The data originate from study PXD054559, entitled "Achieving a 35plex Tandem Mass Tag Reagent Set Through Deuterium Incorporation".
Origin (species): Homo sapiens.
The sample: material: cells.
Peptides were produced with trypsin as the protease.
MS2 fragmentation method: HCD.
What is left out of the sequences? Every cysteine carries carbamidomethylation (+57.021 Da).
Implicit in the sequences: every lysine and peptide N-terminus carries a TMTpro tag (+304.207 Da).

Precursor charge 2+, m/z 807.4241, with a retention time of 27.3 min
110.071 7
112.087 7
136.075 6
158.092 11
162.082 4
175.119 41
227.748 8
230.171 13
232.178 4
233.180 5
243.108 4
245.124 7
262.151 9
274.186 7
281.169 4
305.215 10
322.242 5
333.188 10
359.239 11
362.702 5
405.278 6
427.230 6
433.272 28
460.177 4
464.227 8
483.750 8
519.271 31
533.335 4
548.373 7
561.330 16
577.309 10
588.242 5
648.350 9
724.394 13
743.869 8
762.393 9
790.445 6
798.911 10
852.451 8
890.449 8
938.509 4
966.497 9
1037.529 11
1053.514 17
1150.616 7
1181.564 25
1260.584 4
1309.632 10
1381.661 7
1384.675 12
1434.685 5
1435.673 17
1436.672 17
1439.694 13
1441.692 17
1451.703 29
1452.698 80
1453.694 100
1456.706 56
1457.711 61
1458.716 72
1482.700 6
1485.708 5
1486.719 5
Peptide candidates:
#1 QQYQNALMASR, probability 0.99
Calculated monoisotopic mass: 1612.8316 Da; Explained intensity: 31%; Bond coverage: 10 of 10; From protein: Metal transporter CNNM2 (CNNM2, Q9H8M5); Protein positions: 810-820
Peak assignments: 112.087 -> R-NH3 immonium, 136.075 -> Y immonium, 158.092 -> y1-NH3+, 175.119 -> y1+, 245.124 -> y2-NH3+, 262.151 -> y2+, 305.215 -> cleaved tag, 333.188 -> y3+, 405.278 -> a1+, 427.230 -> int. QNAL, 433.272 -> b1+, 464.227 -> y4+, 533.335 -> a2+, 561.330 -> b2+, 577.309 -> y5+, 648.350 -> y6+, 724.394 -> b3+, 762.393 -> y7+, 798.911 -> prec-NH3++, 852.451 -> b4+, 890.449 -> y8+, 966.497 -> b5+, 1037.529 -> b6+, 1053.514 -> y9+, 1150.616 -> b7+, 1181.564 -> y10+